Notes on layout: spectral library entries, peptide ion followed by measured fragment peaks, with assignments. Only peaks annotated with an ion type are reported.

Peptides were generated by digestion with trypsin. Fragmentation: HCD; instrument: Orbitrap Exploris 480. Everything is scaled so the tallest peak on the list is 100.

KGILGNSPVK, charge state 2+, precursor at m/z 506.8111
101.11 11 a1+
129.10 100 y1-H2O+
130.09 31 y1-NH3+
147.11 62 y1+
169.10 8 b2-NH3+
186.12 9 b2+
246.18 7 y2+
271.21 5 a3+
281.20 4 b3-H2O+
282.18 5 b3-NH3+
299.21 15 b3+
343.23 18 y3+
384.30 4 a4+
412.29 11 b4+
430.26 5 y4+
497.80 5 p-H2O++
601.33 38 y6+
652.37 8 b7-H2O+
670.39 23 b7+
714.41 51 y7+
827.50 18 y8+
838.51 4 a9+
866.51 29 b9+
884.52 78 y9+
Confidence: 0.99

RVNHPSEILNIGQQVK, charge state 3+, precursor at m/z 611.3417
101.07 14 Q immonium
102.05 9 E immonium
110.07 8 H immonium
120.08 8 b2-NH3++
129.10 20 y1-H2O+
130.09 8 y1-NH3+
147.11 20 y1+
185.09 8 int(PS)
200.14 8 int(LN-CO)
217.08 6 int(SE)
228.13 8 int(LN)
246.18 9 y2+
254.14 9 b4++
296.12 7 int(PSE-H2O)
314.14 15 int(PSE)
337.18 13 b6-H2O++
346.18 22 b6++
370.22 8 b3+
374.24 8 y3+
401.70 37 b7-H2O++
410.71 97 b7++
427.22 14 int(PSEI)
467.25 80 b8++
479.28 22 a4+
490.26 6 b4-NH3+
507.28 100 b4+
523.79 26 b9++
559.32 60 y5+
580.81 39 b10++
605.34 6 p-H2O+++
637.35 14 b11++
663.38 17 y12++
665.86 7 b12++
672.41 31 y6+
729.89 6 b13++
769.43 8 y7-NH3+
786.45 76 y7+
793.93 7 b14++
820.41 29 b7+
899.53 56 y8+
933.49 18 b8+
1012.62 18 y9+
1046.58 9 b9+
1141.65 13 y10+
1160.62 7 b10+
1228.69 11 y11+
Confidence: 0.99

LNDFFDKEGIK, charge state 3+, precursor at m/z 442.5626
102.06 15 E immonium
120.08 100 F immonium
129.10 62 y1-H2O+
130.09 21 y1-NH3+
147.11 50 y1+
200.14 9 a2+
211.11 9 b2-NH3+
228.13 12 b2+
317.22 11 y3+
343.16 12 b3+
377.14 11 int(NDF)
418.73 8 y7++
428.25 9 y4-H2O+
446.26 9 y4+
492.26 17 y8++
549.77 16 y9++
557.33 10 y5-NH3+
574.35 20 y5+
598.28 19 y10-NH3++
606.80 27 y10++
663.34 7 p++
689.38 28 y6+
836.45 40 y7+
983.51 13 y8+
Confidence: 0.99

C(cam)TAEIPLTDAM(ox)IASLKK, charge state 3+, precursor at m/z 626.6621
102.05 31 E immonium
104.05 16 M immonium
129.10 69 y1-H2O+
130.09 21 y1-NH3+
133.04 42 a1+
147.11 49 y1+
234.09 58 a2+
262.08 48 b2+
302.13 20 int(TAE)
312.15 25 int(LTD-H2O)
314.17 15 int(AEI)
315.11 21 b3-H2O+
330.16 26 int(LTD)
333.12 19 b3+
427.22 20 int(PLTD)
462.16 44 b4+
475.32 18 y4+
546.36 21 y5+
557.24 22 b5-H2O+
575.24 54 b5+
620.37 18 y12-CH4SO++
643.85 17 y12-NH3++
652.37 100 y12++
659.45 21 y6+
672.30 18 b6+
877.52 22 y8+
992.54 34 y9+
1093.59 42 y10+
1303.72 40 y12+
Confidence: 0.99